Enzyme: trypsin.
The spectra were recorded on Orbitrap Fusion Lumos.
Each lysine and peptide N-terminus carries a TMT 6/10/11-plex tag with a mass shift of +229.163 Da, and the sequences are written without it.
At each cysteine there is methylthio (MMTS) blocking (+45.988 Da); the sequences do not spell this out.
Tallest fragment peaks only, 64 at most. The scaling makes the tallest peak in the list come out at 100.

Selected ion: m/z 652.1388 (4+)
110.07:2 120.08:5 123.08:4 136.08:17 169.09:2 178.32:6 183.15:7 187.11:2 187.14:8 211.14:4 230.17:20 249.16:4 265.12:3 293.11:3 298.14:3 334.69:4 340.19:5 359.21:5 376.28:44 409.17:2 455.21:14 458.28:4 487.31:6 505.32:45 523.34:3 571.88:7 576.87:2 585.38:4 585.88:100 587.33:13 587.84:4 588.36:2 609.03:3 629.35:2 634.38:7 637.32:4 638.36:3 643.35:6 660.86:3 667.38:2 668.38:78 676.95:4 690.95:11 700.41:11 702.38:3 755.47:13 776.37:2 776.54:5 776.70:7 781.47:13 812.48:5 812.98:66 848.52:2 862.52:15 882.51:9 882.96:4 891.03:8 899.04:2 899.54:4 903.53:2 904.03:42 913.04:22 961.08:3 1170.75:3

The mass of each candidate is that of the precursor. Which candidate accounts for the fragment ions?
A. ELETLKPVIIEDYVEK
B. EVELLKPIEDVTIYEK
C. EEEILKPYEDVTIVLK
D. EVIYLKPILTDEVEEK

The answer is B, EVELLKPIEDVTIYEK. Ion types: b and y; matched: 4 for A, 17 for B, 3 for C and 4 for D.

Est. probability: 0.99
Peaks accounted for:
376.28 y(1)
505.32 y(2)
668.38 y(3)
334.69 y(3)^2
781.47 y(4)
882.51 y(5)
359.21 b(1)
458.28 b(2)
587.33 b(3)
700.41 b(4)
1170.75 b(6)
585.88 b(6)^2
690.95 b(8)^2
755.47 b(9)^2
812.98 b(10)^2
862.52 b(11)^2
913.04 b(12)^2
487.31 y(2)-H2O
660.86 y(9)-H2O^2
576.87 b(6)-H2O^2
904.03 b(12)-H2O^2
961.08 b(13)-NH3^2
183.15 int. PI-CO
211.14 int. PI
265.12 int. YE-CO
293.11 int. YE
340.19 int. PIE
455.21 int. PIED
136.08 imm(Y)
230.17 whole tag